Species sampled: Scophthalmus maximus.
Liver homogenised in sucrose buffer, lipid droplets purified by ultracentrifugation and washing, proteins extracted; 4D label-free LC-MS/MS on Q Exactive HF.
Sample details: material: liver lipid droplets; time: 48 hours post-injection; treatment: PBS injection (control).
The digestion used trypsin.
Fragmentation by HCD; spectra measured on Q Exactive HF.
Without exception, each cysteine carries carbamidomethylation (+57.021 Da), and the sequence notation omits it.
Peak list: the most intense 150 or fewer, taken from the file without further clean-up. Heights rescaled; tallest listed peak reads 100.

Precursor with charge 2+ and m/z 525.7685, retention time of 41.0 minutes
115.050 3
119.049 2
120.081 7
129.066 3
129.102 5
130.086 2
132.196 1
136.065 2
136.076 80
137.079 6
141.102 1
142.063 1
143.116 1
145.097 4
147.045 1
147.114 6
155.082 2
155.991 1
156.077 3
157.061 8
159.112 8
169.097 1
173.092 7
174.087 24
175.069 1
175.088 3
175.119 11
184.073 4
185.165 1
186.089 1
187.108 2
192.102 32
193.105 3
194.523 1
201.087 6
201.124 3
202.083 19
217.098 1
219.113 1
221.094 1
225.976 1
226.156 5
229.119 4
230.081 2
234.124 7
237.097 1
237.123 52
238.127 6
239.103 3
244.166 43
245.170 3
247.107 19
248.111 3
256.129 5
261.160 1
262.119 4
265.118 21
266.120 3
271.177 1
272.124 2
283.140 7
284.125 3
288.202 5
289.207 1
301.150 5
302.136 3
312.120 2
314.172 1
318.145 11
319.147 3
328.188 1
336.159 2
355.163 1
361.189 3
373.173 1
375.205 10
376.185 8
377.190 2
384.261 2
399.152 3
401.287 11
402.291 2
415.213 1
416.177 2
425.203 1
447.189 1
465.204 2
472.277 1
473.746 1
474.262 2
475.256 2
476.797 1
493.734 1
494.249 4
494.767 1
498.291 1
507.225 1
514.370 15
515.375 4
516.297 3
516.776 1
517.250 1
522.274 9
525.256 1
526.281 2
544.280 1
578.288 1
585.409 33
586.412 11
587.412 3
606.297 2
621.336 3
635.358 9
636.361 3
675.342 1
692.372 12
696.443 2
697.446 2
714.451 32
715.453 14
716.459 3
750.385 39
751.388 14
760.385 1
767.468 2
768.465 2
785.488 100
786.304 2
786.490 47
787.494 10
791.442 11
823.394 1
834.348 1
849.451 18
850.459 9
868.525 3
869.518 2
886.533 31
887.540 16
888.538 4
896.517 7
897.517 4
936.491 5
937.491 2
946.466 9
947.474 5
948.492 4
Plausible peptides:
1) NSVDLFMPK: near certain, 99%
Formula: C47H75N11O14S
Monoisotopic mass: 1049.5216 Da
Precursor mass error: +0.8 ppm
Share of listed intensity explained: 25%
Cleavages seen: 8 of 8
Ion assignments: immonium F = 120.081; y1-H2O = 129.102; y1-NH3 = 130.086; y1 = 147.114; a2 = 174.087; b2-H2O = 184.073; b2 = 202.083; y2-H2O = 226.156; y2 = 244.166; y2 isotope = 245.170; b3-H2O = 283.140; b3-NH3 = 284.125; b3 = 301.150; int(SVD) = 302.136; int(VDL) = 328.188; y3 = 375.205; int(DLF) = 376.185; int(DLF) isotope = 377.190; b4-NH3 = 399.152; b4 = 416.177; int(VDLF) = 475.256; int(DLFM) = 507.225; p-NH3 2+ = 517.250; y4 = 522.274; y5 = 635.358; y5 isotope = 636.361; y6 = 750.385; y6 isotope = 751.388; y7 = 849.451; y7 isotope = 850.459; y8 = 936.491; y8 isotope = 937.491
Another precursor seems to contribute: YTAEALLLR [z=2] - y1 = 175.119; b2 = 265.118; y2 = 288.202; y3 = 401.287; y4 = 514.370; y5 = 585.409; y6 = 714.451; y7 = 785.488; y8 = 886.533